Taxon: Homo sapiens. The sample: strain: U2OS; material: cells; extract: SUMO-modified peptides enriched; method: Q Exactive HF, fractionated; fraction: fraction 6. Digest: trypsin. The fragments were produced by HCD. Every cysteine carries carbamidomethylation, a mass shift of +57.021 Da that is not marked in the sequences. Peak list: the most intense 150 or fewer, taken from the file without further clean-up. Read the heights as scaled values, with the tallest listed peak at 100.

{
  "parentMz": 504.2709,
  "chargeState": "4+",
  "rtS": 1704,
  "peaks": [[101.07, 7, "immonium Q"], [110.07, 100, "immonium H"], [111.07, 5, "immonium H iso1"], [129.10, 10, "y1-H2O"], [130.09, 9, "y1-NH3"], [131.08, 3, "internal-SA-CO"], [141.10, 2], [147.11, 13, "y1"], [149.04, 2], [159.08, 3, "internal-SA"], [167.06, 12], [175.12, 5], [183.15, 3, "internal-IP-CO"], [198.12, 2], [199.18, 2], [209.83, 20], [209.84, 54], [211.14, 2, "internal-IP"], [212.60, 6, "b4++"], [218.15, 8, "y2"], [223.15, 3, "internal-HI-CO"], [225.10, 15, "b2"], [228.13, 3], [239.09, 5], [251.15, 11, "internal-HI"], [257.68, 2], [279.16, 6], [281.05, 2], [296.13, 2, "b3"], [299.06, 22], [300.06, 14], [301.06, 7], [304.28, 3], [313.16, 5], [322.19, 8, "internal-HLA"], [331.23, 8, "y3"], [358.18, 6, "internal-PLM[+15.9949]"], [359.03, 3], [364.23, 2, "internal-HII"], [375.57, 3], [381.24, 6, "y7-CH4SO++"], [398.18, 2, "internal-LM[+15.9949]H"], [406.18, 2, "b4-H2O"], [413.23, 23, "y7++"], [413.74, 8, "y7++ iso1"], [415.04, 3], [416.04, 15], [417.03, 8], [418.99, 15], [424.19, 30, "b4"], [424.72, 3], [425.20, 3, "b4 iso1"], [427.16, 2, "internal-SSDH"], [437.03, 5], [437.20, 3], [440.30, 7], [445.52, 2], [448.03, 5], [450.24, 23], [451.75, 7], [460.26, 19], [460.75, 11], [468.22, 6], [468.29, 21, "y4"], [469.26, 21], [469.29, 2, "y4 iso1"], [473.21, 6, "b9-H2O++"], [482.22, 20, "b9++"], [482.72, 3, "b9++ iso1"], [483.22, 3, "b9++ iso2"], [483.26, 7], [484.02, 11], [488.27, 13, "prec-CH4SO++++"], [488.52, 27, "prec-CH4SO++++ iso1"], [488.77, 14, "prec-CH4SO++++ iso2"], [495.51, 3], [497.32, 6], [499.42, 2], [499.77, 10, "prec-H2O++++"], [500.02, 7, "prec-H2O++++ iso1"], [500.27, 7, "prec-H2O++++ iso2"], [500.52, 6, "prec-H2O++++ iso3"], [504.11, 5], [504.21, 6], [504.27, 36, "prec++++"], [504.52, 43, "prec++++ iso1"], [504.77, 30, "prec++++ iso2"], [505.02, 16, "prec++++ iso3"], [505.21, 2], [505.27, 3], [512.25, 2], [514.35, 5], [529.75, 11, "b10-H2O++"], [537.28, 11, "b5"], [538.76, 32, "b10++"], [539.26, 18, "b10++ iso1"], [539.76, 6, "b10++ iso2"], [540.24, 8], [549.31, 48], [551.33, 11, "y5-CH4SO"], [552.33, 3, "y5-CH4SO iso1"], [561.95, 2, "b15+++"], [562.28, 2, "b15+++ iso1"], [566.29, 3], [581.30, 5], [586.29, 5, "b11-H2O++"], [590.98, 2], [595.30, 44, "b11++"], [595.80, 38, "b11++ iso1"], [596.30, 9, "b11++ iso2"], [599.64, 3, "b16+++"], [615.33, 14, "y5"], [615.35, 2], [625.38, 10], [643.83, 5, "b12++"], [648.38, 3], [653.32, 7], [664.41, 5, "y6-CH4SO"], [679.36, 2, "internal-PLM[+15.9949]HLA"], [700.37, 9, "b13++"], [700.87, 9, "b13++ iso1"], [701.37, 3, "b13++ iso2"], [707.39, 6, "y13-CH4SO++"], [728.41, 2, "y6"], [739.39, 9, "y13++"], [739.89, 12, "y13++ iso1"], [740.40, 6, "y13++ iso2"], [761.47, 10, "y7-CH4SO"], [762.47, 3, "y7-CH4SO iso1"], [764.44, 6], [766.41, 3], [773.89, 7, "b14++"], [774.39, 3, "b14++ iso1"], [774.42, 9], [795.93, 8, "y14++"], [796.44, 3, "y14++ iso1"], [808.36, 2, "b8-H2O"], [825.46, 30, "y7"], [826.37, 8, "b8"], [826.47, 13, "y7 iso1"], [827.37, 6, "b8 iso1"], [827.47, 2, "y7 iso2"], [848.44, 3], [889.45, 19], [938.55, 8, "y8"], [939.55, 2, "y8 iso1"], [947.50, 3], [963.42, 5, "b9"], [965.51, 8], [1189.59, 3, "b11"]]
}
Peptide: HSAQLSSDHIIPLM[+15.9949]HLAK 99%
Modified residues: oxidation on M14 | Formula: C88H144N26O26S | Mass error: +3.9 ppm | Share of listed intensity explained: 65% | Backbone bonds with an ion: 14 of 17 | From protein: Zinc finger protein 106 (ZNF106, Q9H2Y7) | Position in protein: 936-953 | Organism: Homo sapiens | Measured neutral mass: 2013.054 Da